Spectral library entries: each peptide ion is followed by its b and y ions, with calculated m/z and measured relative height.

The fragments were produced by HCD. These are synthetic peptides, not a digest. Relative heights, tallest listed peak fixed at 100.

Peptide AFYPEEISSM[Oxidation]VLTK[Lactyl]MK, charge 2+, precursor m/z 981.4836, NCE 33
• 147.113 = 42 <y1>
• 219.113 = 60 <b2>
• 278.153 = 18 <y2>
• 382.176 = 7 <b3>
• 478.269 = 47 <y3>
• 479.229 = 13 <b4>
• 579.317 = 66 <y4>
• 692.401 = 40 <y5>
• 737.314 = 6 <b6>
• 790.899 = 23 <y13++>
• 791.470 = 15 <y6>
• 872.431 = 16 <y14++>
• 1025.537 = 31 <y8>
• 1112.569 = 100 <y9>
• 1225.653 = 29 <y10>
• 1354.696 = 32 <y11>
• 1483.738 = 21 <y12>
• 1580.791 = 38 <y13>

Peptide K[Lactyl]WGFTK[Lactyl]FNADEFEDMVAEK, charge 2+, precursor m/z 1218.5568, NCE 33
• 147.113 = 25 <y1>
• 276.155 = 21 <y2>
• 347.193 = 70 <y3>
• 387.203 = 81 <b2>
• 444.224 = 100 <b3>
• 446.261 = 43 <y4>
• 577.301 = 40 <y5>
• 591.293 = 14 <b4>
• 692.328 = 53 <y6>
• 692.340 = 53 <b5>
• 821.371 = 23 <y7>
• 892.456 = 9 <b6>
• 968.439 = 22 <y8>
• 1039.525 = 6 <b7>
• 1097.482 = 31 <y9>
• 1212.509 = 24 <y10>
• 1224.605 = 5 <b9>
• 1283.546 = 32 <y11>
• 1397.589 = 44 <y12>
• 1544.657 = 54 <y13>
• 1744.773 = 13 <y14>
• 1744.785 = 13 <b13>
• 1845.821 = 10 <y15>
• 1992.890 = 3 <y16>

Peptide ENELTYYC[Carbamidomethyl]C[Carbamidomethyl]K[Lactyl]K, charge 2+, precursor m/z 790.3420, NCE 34
• 147.113 = 78 <y1>
• 244.093 = 100 <b2>
• 347.229 = 82 <y2>
• 373.135 = 97 <b3>

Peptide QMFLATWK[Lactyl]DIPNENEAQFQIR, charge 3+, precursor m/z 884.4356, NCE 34
• 175.119 = 31 <y1>
• 260.106 = 9 <b2>
• 288.203 = 8 <y2>
• 407.175 = 13 <b3>
• 416.262 = 10 <y3>
• 520.259 = 5 <b4>
• 563.330 = 21 <y4>
• 591.296 = 4 <b5>
• 673.328 = 16 <y11++>
• 691.389 = 15 <y5>
• 692.344 = 5 <b6>
• 762.426 = 40 <y6>
• 891.468 = 14 <y7>
• 1005.511 = 22 <y8>
• 1134.554 = 13 <y9>
• 1193.566 = 7 <b9>
• 1248.597 = 14 <y10>
• 1345.650 = 100 <y11>
• 1573.760 = 4 <y13>

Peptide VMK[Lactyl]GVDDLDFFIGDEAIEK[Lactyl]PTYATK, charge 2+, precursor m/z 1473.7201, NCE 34
• 147.113 = 5 <y1>
• 248.160 = 8 <y2>
• 319.198 = 15 <y3>
• 431.232 = 18 <b3>
• 482.261 = 7 <y4>
• 488.254 = 14 <b4>
• 587.322 = 7 <b5>
• 680.361 = 100 <y6>
• 817.376 = 7 <b7>
• 880.477 = 20 <y7>
• 1009.520 = 16 <y8>
• 1122.604 = 9 <y9>
• 1193.641 = 6 <y10>
• 1437.711 = 7 <y12>
• 1494.732 = 17 <y13>
• 1607.816 = 6 <y14>

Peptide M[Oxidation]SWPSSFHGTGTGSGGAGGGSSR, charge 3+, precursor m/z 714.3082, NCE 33
• 175.119 = 10 <y1>
• 235.075 = 22 <b2>
• 262.151 = 2 <y2>
• 406.204 = 2 <y4>
• 421.154 = 30 <b3>
• 463.226 = 6 <y5>
• 520.247 = 15 <y6>
• 591.284 = 5 <y7>
• 648.306 = 6 <y8>
• 651.793 = 16 <y16++>
• 705.327 = 15 <y9>
• 725.327 = 3 <y17++>
• 768.843 = 6 <y18++>
• 792.359 = 7 <y10>
• 812.359 = 11 <y19++>
• 849.381 = 13 <y11>
• 860.885 = 100 <y20++>
• 950.429 = 6 <y12>
• 953.925 = 11 <y21++>
• 997.441 = 15 <y22++>
• 1007.450 = 18 <y13>
• 1108.498 = 12 <y14>
• 1165.519 = 38 <y15>
• 1302.578 = 11 <y16>

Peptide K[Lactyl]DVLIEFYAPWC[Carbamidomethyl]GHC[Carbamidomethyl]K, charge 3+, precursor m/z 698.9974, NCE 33
• 147.113 = 55 <y1>
• 316.150 = 78 <b2>
• 415.219 = 100 <b3>
• 501.224 = 22 <y4>
• 528.303 = 34 <b4>
• 641.387 = 27 <b5>
• 770.429 = 78 <b6>
• 917.498 = 63 <b7>

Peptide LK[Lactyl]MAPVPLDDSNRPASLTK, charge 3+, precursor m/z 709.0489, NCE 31
• 147.113 = 12 <y1>
• 248.160 = 8 <y2>
• 314.207 = 73 <b2>
• 361.245 = 1 <y3>
• 445.248 = 21 <b3>
• 448.277 = 3 <y4>
• 487.275 = 3 <y9++>
• 516.285 = 7 <b4>
• 544.788 = 2 <y10++>
• 602.302 = 3 <y11++>
• 616.366 = 3 <y6>
• 620.318 = 2 <b11++>
• 658.844 = 1 <y12++>
• 677.340 = 1 <b12++>
• 707.370 = 100 <y13++>
• 712.406 = 2 <b6>
• 755.390 = 1 <b13++>
• 756.904 = 6 <y14++>
• 772.468 = 1 <y7>
• 805.431 = 44 <y15++>
• 839.435 = 1 <b15++>
• 840.949 = 21 <y16++>
• 882.951 = 1 <b16++>
• 886.510 = 1 <y8>
• 906.470 = 22 <y17++>
• 939.493 = 3 <b17++>
• 973.543 = 6 <y9>
• 1006.528 = 3 <y18++>
• 1037.570 = 1 <b9>
• 1088.569 = 3 <y10>
• 1152.597 = 1 <b10>
• 1203.596 = 6 <y11>
• 1316.680 = 2 <y12>
• 1413.733 = 28 <y13>
• 1512.802 = 2 <y14>
• 1609.854 = 2 <y15>
• 1680.891 = 1 <y16>

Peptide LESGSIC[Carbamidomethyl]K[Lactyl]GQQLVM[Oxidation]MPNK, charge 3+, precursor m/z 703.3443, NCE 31
• 131.081 = 3 <y2++>
• 147.113 = 54 <y1>
• 179.608 = 5 <y3++>
• 243.134 = 100 <b2>
• 245.128 = 12 <y4++>
• 261.156 = 21 <y2>
• 330.166 = 14 <b3>
• 358.208 = 65 <y3>
• 387.187 = 27 <b4>
• 474.219 = 20 <b5>
• 488.751 = 2 <y8++>
• 489.249 = 30 <y4>
• 630.798 = 7 <b11++>
• 636.284 = 49 <y5>
• 735.353 = 64 <y6>
• 736.874 = 7 <b13++>
• 747.334 = 13 <b7>
• 848.437 = 41 <y7>
• 875.912 = 16 <b15++>
• 976.495 = 28 <y8>
• 1004.472 = 8 <b9>
• 1104.554 = 5 <y9>
• 1161.575 = 9 <y10>
• 1361.692 = 10 <y11>